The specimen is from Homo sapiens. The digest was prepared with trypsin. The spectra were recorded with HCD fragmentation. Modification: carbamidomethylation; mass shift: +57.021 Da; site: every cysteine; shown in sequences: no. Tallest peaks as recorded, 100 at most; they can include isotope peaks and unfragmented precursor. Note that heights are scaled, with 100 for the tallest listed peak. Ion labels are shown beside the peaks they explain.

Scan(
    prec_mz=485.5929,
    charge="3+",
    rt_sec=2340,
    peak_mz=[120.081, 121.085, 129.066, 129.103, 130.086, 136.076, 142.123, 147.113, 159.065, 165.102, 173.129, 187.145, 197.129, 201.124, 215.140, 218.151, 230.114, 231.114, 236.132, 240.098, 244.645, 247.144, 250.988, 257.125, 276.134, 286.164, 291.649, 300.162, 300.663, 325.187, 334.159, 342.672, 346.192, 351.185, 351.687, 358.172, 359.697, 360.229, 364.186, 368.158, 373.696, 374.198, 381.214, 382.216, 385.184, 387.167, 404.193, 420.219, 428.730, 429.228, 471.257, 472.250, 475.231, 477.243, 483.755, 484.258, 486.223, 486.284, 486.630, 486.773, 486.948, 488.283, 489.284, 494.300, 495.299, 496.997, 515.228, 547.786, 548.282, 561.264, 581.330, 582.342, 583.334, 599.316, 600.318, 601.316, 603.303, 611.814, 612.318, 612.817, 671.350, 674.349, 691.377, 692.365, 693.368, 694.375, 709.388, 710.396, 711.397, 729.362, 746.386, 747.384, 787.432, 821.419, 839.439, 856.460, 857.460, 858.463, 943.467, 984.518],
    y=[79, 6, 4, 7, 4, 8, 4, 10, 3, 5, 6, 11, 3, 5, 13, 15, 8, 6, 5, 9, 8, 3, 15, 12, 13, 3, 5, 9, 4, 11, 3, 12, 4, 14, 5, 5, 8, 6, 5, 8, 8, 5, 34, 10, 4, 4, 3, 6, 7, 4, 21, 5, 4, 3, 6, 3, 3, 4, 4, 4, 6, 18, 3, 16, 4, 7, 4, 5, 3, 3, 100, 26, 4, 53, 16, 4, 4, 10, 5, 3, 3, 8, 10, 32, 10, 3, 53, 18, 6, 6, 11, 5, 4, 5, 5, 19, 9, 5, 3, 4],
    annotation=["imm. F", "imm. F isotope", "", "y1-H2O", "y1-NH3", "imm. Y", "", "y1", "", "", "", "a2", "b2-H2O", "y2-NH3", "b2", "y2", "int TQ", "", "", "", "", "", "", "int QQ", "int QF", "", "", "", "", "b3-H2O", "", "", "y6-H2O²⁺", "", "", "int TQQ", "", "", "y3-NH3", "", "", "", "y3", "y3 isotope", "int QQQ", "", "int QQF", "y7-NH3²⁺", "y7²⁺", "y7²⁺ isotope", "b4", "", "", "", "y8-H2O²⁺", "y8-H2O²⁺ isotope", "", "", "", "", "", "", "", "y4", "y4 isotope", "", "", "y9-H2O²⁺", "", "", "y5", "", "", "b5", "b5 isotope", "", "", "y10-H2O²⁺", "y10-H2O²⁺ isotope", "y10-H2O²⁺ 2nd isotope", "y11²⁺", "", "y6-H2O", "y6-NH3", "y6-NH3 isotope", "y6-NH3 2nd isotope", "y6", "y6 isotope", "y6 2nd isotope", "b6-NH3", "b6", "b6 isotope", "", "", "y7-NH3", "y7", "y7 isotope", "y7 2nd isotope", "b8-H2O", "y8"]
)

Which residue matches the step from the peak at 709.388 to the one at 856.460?
The gap amounts to 147.072; the matching residue is phenylalanine (F) at residue mass 147.068.

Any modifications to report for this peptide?
Negative.

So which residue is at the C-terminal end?
Lysine, symbol K.

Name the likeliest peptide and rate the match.
ITQQQFQSIYAK
Chance of being right: 0.99

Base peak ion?
m/z 581.330 = y5; the last 5 residues (SIYAK), charge 1+.

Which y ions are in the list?
y1, y2, y3, y4, y5, y6, y7, y8 and y11.

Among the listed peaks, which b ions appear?
b2, b4, b5 and b6.